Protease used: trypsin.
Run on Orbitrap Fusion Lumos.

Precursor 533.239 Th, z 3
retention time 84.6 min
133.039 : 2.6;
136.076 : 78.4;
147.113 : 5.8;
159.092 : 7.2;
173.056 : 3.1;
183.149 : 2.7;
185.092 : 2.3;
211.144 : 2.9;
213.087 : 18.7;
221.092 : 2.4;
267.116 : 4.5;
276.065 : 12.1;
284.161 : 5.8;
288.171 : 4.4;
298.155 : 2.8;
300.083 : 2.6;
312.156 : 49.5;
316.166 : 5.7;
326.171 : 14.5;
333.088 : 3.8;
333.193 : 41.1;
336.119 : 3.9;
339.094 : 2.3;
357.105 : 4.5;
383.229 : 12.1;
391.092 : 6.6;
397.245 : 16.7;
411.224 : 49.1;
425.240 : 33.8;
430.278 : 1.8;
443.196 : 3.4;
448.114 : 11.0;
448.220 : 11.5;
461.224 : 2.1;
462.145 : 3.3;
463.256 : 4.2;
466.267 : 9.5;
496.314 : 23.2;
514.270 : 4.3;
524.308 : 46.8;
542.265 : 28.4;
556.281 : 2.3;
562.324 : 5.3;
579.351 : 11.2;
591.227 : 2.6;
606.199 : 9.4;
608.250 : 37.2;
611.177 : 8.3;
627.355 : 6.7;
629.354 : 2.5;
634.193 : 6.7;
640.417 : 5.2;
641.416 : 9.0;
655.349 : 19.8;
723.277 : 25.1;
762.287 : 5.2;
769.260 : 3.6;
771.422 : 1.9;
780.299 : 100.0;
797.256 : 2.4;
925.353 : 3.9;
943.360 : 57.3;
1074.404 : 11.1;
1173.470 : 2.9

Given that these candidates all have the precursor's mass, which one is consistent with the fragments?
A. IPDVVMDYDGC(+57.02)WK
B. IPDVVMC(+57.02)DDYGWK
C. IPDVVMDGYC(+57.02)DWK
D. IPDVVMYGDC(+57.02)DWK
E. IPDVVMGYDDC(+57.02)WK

D (IPDVVMYGDC(+57.02)DWK).

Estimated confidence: 0.90
Next best: VPDIVMYGDC(+57.02)DWK (0.05)
Fragment ions for the leading candidate:
- immonium Y, 136.076
- y1, 147.113
- immonium W, 159.092
- int GD, 173.056
- a2, 183.149
- int PD-CO, 185.092
- b2, 211.144
- int PD, 213.087
- int YG, 221.092
- int DC(+57.02), 276.065
- int PDV, 312.156
- y2-NH3, 316.166
- b3, 326.171
- int GDC(+57.02), 333.088
- y2, 333.193
- int YGD, 336.119
- int DC(+57.02)D, 391.092
- a4, 397.245
- int PDVV, 411.224
- b4, 425.240
- int GDC(+57.02)D, 448.114
- y3, 448.220
- int C(+57.02)DW, 462.145
- a5, 496.314
- b5, 524.308
- int PDVVM, 542.265
- y4-NH3, 591.227
- y4, 608.250
- a6, 627.355
- b6, 655.349
- y5, 723.277
- y6-H2O, 762.287
- y6, 780.299
- y7-H2O, 925.353
- y7, 943.360
- y8, 1074.404
- y9, 1173.470